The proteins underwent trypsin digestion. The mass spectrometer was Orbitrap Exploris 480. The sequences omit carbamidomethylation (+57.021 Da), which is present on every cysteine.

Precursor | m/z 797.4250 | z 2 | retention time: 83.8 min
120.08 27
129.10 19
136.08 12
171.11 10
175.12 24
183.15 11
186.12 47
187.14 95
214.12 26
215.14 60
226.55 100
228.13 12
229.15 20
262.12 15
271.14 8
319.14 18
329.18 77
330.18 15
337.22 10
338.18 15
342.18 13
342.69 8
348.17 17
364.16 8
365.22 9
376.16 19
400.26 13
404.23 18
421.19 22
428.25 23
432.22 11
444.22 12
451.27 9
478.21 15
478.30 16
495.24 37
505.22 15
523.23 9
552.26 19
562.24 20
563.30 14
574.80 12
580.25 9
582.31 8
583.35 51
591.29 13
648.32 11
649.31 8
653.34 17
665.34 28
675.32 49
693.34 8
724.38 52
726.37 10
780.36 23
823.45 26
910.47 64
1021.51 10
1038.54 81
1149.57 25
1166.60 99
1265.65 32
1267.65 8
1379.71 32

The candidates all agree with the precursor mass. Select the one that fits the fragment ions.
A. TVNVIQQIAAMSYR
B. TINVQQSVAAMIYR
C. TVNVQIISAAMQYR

Answer B: TINVQQSVAAMIYR. Matched b and y ions: 2 for A, 15 for B and 2 for C.

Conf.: 99%
Identified fragments: 136.08: immonium Y | 171.11: internal-VA | 175.12: y1 | 186.12: internal-NV-CO | 187.14: a2 | 214.12: internal-NV | 215.14: b2 | 228.13: internal-IN | 329.18: b3 | 338.18: y2 | 342.18: internal-NVQ | 400.26: a4 | 428.25: b4 | 451.27: y3 | 574.80: y10-H2O(2+) | 582.31: y4 | 653.34: y5 | 724.38: y6 | 823.45: y7 | 910.47: y8 | 1021.51: y9-NH3 | 1038.54: y9 | 1149.57: y10-NH3 | 1166.60: y10 | 1265.65: y11 | 1379.71: y12